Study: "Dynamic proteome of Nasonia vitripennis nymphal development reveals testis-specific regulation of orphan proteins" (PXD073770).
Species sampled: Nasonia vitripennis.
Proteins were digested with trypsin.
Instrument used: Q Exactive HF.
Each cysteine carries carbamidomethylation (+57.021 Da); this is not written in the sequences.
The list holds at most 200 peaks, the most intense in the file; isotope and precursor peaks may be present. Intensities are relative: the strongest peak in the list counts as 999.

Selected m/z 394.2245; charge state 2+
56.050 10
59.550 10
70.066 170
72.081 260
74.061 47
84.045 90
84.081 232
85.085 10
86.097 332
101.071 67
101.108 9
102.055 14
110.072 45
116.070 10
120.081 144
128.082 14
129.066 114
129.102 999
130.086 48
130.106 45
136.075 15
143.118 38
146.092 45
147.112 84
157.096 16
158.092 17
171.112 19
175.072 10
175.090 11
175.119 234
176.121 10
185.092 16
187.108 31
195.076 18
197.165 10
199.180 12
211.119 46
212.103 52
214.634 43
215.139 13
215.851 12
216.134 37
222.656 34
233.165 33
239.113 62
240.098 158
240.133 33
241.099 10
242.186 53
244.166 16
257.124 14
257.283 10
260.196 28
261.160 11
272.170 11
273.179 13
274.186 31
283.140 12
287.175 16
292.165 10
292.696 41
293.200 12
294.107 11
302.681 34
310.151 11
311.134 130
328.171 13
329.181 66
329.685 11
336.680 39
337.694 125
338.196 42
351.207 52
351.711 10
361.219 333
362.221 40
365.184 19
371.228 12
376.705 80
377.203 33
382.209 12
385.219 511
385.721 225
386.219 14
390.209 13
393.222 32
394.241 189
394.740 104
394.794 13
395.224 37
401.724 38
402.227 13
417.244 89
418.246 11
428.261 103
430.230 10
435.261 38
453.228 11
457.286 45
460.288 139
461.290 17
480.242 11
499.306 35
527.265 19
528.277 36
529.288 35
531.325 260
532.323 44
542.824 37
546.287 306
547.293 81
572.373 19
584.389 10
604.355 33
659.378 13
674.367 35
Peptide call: QQAVSVR (0.99)
Modifications: none
Calculated monoisotopic mass: 786.4348 Da
Error: -0.4 ppm
Bond coverage: 6 of 6
Measured neutral mass: 786.434 Da
Residues whose order the peaks leave open: none
Labelled peaks: 175.119 is y1, 274.186 is y2, 361.219 is y3, 460.288 is y4, 531.325 is y5, 659.378 is y6, 257.124 is b2, 158.092 is y1-17, 239.113 is b2-18, 240.098 is b2-17, 310.151 is b3-18, 311.134 is b3-17, 101.071 is a1, 385.219 is precursor-18^2, 72.081 is imm V, 84.045 is imm Q-17, 176.121 is y1 iso1, 241.099 is b2-17 iso1, 362.221 is y3 iso1, 385.721 is precursor-18^2 iso1, 386.219 is precursor-18^2 iso2, 461.290 is y4 iso1